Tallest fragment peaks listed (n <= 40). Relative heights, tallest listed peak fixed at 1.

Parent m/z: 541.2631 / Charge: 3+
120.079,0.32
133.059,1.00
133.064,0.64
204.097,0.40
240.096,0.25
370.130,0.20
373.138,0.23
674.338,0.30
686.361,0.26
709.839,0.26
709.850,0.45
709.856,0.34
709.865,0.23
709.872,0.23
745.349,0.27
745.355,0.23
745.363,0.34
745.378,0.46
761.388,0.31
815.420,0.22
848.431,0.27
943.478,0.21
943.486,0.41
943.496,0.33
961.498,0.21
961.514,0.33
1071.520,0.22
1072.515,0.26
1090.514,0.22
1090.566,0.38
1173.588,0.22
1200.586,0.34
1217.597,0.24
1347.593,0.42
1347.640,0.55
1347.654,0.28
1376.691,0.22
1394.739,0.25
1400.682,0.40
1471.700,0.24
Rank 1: FQEKVESLEQEAAN
Probability: 0.99
Molecular formula: C69H108N18O27 | Error: +2.7 ppm | Backbone bonds with an ion: 8 of 13 | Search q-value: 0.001 | From protein: Amyloid-beta precursor protein (APP, P05067)
Ions assigned: 133.059 (y1) | 204.097 (y2) | 1217.597 (y11) | 761.388 (b6) | 848.431 (b7) | 961.498 (b8) | 1090.566 (b9) | 1347.640 (b11) | 674.338 (b11^2) | 709.839 (b12^2) | 745.363 (b13^2) | 1071.520 (y10-18) | 943.486 (b8-18) | 1072.515 (b9-18) | 1200.586 (b10-18) | 1400.682 (b12-18) | 1471.700 (b13-18) | 120.079 (imm(F))

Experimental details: Organism: Homo sapiens. Sample conditions: run type: fraction series; strain: IHW09093; material: HLA-homozygous B lymphoblastoid cells; medium: RPMI with 15% fetal bovine serum and sodium pyruvate; extract: HLA-DQ-bound peptides (SPVL3 antibody affinity eluate); fraction: RP-HPLC fraction 19. These peptides were analyzed without prior protease digestion. MS/MS acquired on TripleTOF 5600.